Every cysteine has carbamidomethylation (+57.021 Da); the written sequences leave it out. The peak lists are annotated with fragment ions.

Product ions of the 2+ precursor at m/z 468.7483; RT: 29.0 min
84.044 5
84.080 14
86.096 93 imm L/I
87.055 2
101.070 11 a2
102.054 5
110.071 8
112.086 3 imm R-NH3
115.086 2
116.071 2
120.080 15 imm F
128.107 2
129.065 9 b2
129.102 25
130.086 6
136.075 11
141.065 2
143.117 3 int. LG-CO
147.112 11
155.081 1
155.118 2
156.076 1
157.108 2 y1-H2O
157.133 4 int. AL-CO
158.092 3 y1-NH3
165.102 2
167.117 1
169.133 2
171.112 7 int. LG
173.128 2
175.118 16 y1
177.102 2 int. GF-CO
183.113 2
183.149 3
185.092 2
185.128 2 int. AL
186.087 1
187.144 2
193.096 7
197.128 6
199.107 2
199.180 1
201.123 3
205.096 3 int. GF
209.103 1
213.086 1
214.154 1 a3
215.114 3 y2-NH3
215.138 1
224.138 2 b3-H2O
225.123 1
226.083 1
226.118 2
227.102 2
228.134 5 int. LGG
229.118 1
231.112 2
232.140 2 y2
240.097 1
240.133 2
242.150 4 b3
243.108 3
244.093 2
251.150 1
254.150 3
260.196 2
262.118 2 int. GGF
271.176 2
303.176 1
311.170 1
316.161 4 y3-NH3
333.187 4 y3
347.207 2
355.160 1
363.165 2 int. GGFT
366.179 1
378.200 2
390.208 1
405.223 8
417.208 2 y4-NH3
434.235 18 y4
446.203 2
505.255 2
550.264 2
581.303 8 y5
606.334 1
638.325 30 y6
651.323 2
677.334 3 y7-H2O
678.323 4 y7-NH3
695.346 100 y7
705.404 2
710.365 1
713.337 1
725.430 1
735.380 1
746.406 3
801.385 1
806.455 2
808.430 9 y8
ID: GALGGFTTGR [very high, 99%]
Mods: none; Theoretical neutral mass: 935.4825 Da; Error: -0.5 ppm; Intensity explained: 65%; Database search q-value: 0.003; Protein: 2-amino-3-ketobutyrate coenzyme A ligase (kbl, A0A2G9II59); Protein's organism: Prevotella intermedia

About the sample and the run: Sample species: Prevotella intermedia ATCC 25611 = DSM 20706. Sample details: strain: ATCC 25611; medium: brain-heart infusion and tryptic soy broth with hemin, vitamin K and cysteine; time: 24 h growth. enzyme=trypsin. Spectra from Orbitrap Fusion Lumos.